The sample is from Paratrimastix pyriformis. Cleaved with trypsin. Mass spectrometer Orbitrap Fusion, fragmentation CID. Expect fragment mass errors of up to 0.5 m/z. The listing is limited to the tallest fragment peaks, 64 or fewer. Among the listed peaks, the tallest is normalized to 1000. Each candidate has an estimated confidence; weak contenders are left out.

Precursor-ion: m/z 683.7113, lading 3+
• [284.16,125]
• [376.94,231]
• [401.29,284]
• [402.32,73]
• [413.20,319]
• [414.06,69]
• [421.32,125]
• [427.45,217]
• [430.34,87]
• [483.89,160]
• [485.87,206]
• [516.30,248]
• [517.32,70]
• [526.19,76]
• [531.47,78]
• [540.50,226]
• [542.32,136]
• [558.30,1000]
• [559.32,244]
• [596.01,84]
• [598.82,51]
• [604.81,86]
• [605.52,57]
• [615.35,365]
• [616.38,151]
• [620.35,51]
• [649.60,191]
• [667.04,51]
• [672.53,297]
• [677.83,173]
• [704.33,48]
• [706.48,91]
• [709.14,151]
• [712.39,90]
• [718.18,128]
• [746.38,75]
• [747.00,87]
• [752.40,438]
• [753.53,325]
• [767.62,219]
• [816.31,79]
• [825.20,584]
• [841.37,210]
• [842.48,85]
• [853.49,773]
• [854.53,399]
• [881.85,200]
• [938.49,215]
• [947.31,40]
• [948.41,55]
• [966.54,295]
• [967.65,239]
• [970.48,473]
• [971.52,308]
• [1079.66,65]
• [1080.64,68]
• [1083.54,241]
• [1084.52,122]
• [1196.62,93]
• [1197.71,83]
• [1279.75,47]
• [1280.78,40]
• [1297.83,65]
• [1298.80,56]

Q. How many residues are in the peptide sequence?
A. Number of residues: 16.

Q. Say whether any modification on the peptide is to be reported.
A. Yes, it is modified: a TMT 6/10/11-plex tag on the N-terminus.

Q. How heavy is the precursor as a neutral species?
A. 2048.112 Da = 3 × (m/z − 1.00728).

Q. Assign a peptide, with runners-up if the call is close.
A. {"[+229.1629]-EAQPGEELLTHVDLLR": "near certain"}

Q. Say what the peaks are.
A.
ion	m/z
y6++	376.94
y3	401.29
b6++	421.32
y7++	427.45
b2	430.34
y8++	483.89
b7++	485.87
y4	516.30
y4 13C	517.32
y9-H2O++	531.47
y9++	540.50
b8++	542.32
b3	558.30
b3 13C	559.32
y10-H2O++	596.01
b9++	598.82
y10++	604.81
y5	615.35
y5 13C	616.38
b10++	649.60
precursor-H2O+++	677.83
b5	712.39
b11++	718.18
y13++	746.38
y6	752.40
b12++	767.62
b13++	825.20
b6	841.37
b6 13C	842.48
y7	853.49
y7 13C	854.53
b14++	881.85
b15++	938.49
y8	966.54
b7	970.48
b7 13C	971.52
y9	1079.66
b8	1083.54
b8 13C	1084.52
b9	1196.62
b9 13C	1197.71
b10-H2O	1279.75
b10-H2O 13C	1280.78
b10	1297.83
b10 13C	1298.80

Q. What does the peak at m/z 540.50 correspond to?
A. The peak at m/z 540.50 comes from y9++, that is, the last 9 residues (LLTHVDLLR), charge 2+.

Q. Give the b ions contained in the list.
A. b2, b3, b5, b6, b7, b8, b9, b10, b11, b12, b13, b14 and b15.